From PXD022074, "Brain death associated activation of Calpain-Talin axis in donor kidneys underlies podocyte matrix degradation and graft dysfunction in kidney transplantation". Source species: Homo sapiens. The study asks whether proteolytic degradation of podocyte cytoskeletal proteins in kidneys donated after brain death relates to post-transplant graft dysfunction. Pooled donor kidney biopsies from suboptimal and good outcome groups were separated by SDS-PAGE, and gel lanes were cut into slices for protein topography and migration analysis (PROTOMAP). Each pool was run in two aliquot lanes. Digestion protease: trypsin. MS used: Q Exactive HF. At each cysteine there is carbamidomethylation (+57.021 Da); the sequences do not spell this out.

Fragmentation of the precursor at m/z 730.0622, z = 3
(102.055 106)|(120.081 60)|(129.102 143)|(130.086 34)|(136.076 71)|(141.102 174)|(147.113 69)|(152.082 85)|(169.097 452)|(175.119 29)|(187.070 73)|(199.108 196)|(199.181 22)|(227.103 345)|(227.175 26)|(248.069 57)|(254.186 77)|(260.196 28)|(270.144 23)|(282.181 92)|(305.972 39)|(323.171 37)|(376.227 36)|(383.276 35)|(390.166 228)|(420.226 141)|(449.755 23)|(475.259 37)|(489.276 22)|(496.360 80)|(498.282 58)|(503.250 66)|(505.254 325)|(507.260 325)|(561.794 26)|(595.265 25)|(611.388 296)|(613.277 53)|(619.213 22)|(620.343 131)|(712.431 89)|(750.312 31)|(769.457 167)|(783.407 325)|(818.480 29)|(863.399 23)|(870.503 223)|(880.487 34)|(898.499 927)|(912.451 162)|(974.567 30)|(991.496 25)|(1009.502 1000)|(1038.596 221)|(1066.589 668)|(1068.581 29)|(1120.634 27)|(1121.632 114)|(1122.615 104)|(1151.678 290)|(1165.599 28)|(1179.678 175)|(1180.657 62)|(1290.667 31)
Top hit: RILIDTGEPAIPEYISCLK (prob. 99%)
PTMs: only the fixed ones
Elemental formula: C98H162N24O30S
Precursor error: +1.7 ppm
Explained intensity: 90%
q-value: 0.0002
Protein's organism: Homo sapiens
Order taken from the database: R1-L3
Fragment annotation: [(1009.502, "y8"), (898.499, "b8"), (1066.589, "b10"), (169.097, "internal PA"), (227.103, "internal EP"), (505.254, "y8(2+)"), (507.260, "y4"), (783.407, "y6"), (611.388, "b5"), (1151.678, "a11"), (390.166, "internal PEY"), (870.503, "a8"), (1038.596, "a10"), (199.108, "internal EP-CO"), (1179.678, "b11"), (141.102, "internal PA-CO"), (769.457, "b7"), (912.451, "y7"), (129.102, "y1-H2O"), (420.226, "y3"), (620.343, "y5"), (102.055, "Imm-E"), (282.181, "internal PAI"), (712.431, "b6"), (496.360, "b4"), (187.070, "internal GE"), (136.076, "Imm-Y"), (147.113, "y1"), (503.250, "internal IPEY"), (498.282, "b9(2+)"), (248.069, "internal SC"), (376.227, "b7-H2O(2+)"), (383.276, "b3"), (880.487, "b8-H2O"), (130.086, "y1-NH3"), (1290.667, "y11"), (750.312, "internal PEYISC"), (260.196, "y2"), (561.794, "y9(2+)"), (227.175, "internal IL"), (991.496, "y8-H2O"), (449.755, "b8(2+)"), (199.181, "internal IL-CO"), (489.276, "b9-H2O(2+)")]